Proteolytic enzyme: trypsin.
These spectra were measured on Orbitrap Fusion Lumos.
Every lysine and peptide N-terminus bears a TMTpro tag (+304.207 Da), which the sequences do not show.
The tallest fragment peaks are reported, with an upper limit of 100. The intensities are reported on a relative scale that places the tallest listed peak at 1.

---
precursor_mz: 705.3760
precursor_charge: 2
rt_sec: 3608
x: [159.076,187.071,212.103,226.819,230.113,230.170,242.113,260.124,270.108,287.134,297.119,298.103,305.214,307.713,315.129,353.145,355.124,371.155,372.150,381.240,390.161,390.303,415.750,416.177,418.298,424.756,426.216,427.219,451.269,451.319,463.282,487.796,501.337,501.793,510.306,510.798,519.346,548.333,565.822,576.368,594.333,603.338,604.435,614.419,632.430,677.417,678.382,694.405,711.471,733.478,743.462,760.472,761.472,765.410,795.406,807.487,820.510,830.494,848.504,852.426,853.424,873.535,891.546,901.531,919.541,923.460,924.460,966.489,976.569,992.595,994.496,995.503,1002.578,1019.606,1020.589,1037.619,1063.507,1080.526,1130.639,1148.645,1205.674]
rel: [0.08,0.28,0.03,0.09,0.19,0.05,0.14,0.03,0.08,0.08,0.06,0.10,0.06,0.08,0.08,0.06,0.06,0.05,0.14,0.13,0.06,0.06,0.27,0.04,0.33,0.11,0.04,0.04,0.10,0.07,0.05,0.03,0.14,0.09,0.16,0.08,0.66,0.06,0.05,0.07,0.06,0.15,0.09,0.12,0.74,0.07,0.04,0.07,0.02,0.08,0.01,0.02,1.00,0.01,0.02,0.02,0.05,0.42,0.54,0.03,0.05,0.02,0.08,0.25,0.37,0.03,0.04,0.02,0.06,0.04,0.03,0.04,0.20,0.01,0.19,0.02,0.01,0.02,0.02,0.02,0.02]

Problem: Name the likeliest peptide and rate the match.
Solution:
#1 LTIESATQGEG	confident, 99%

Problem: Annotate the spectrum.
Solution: y4 390.161, b1 418.298, b2 519.346, b3 632.430, b4 761.472, b5 848.504, b6 919.541, b7 1020.589, b8 1148.645, b9 1205.674, y2-H2O 187.071, y4-H2O 372.150, b2-H2O 501.337, b3-H2O 614.419, b4-H2O 743.462, b5-H2O 830.494, b6-H2O 901.531, b7-H2O 1002.578, b8-H2O 1130.639, a1 390.303, a3 604.435, a4 733.478, a5 820.510, a6 891.546, a7 992.595, int(SA) 159.076, int(TQ-H2O) 212.103, int(TQ) 230.113, int(SAT-H2O) 242.113, int(SAT) 260.124, int(TQG) 287.134, int(QGE-H2O) 297.119, int(QGE) 315.129, int(TQGE) 416.177, whole tag 305.214

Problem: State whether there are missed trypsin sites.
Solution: No.

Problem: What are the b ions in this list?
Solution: b1, b2, b3, b4, b5, b6, b7, b8 and b9.

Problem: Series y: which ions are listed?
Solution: y4.

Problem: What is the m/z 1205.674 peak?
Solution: The signal at m/z 1205.674 corresponds to b9, namely the first 9 residues (LTIESATQG), charge 1+.